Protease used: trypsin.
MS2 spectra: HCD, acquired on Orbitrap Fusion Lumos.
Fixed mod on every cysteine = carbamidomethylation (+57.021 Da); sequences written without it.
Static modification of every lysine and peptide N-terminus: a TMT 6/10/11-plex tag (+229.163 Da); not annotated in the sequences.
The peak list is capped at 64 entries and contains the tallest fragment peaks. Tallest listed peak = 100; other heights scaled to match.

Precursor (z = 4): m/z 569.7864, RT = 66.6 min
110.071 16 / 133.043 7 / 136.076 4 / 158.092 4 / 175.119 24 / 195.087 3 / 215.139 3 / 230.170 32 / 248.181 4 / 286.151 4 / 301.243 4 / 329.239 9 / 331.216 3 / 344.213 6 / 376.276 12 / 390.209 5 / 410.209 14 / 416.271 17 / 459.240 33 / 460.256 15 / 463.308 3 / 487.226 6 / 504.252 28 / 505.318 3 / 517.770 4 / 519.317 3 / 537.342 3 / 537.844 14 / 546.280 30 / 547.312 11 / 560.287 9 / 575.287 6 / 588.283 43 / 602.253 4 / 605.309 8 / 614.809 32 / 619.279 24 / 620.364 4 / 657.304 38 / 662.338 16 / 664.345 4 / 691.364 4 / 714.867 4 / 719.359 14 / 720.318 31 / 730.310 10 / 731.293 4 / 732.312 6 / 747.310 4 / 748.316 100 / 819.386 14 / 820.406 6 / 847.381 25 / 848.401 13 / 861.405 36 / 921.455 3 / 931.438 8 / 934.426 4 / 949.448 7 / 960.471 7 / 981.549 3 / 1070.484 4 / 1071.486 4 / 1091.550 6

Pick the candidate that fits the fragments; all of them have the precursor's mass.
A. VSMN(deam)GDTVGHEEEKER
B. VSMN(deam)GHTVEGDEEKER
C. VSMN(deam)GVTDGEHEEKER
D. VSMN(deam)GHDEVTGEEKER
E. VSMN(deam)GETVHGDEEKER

Final answer: E, VSMN(deam)GETVHGDEEKER.

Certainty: 0.99
Labelled peaks:
- 175.119: y1
- 331.216: y3²⁺
- 460.256: y5²⁺
- 517.770: y6²⁺
- 1091.550: y7
- 546.280: y7²⁺
- 614.809: y8²⁺
- 410.209: y8³⁺
- 664.345: y9²⁺
- 714.867: y10²⁺
- 329.239: b1
- 416.271: b2
- 547.312: b3
- 662.338: b4
- 719.359: b5
- 848.401: b6
- 949.448: b7
- 158.092: y1-NH3
- 286.151: y2-H2O
- 931.438: b7-H2O
- 301.243: a1
- 519.317: a3
- 691.364: a5
- 820.406: a6
- 921.455: a7
- 110.071: imm(H)
- 230.170: whole tag